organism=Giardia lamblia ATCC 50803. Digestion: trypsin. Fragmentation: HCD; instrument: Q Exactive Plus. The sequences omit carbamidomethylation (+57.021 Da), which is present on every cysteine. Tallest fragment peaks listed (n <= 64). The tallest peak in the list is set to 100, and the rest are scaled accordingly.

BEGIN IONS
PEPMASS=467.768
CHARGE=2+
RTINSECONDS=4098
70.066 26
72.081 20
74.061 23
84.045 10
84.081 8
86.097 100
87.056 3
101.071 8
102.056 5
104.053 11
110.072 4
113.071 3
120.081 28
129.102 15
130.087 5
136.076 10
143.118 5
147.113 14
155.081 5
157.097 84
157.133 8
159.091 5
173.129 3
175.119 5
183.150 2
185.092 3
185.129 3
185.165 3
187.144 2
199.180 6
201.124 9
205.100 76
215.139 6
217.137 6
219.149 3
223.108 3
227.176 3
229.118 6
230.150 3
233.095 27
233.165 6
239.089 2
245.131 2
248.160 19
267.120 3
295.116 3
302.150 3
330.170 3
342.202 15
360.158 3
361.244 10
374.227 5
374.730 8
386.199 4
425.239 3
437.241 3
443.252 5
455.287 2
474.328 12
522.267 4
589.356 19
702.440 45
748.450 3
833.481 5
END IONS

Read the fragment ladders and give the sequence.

Since the precursor at m/z 467.768 has charge 2+, its neutral mass is 933.521 Da.

y series, reading in from the C-terminus, initial value water plus a proton (19.018):
y1 147.113: +128.095 = K
y2 248.160: +101.047 = T
y3 361.244: +113.084 = L/I
y4 474.328: +113.084 = L/I
y5 589.356: +115.028 = D
y6 702.440: +113.084 = L/I
y7 833.481: +131.041 = M
The last y ion falls 101.05 short of MH+, which corresponds to T

Peptide matched to the spectrum: TMIDILTK, computed mass 933.521 Da. The mass differences alone cannot distinguish L from I.

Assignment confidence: very high
Ion assignments: 147.113 -> y1; 248.160 -> y2; 361.244 -> y3; 474.328 -> y4; 589.356 -> y5; 702.440 -> y6; 833.481 -> y7; 233.095 -> b2; 129.102 -> y1-H2O; 130.087 -> y1-NH3; 230.150 -> y2-H2O; 74.061 -> a1; 205.100 -> a2; 187.144 -> LT-CO internal; 199.180 -> IL-CO internal; 201.124 -> ID-CO internal; 215.139 -> LT internal; 217.137 -> MI-CO internal; 227.176 -> IL internal; 229.118 -> ID internal; 245.131 -> MI internal; 342.202 -> IDI internal; 360.158 -> MID internal; 443.252 -> DILT internal; 455.287 -> IDIL internal; 84.081 -> imm K-NH3; 86.097 -> imm L/I; 104.053 -> imm M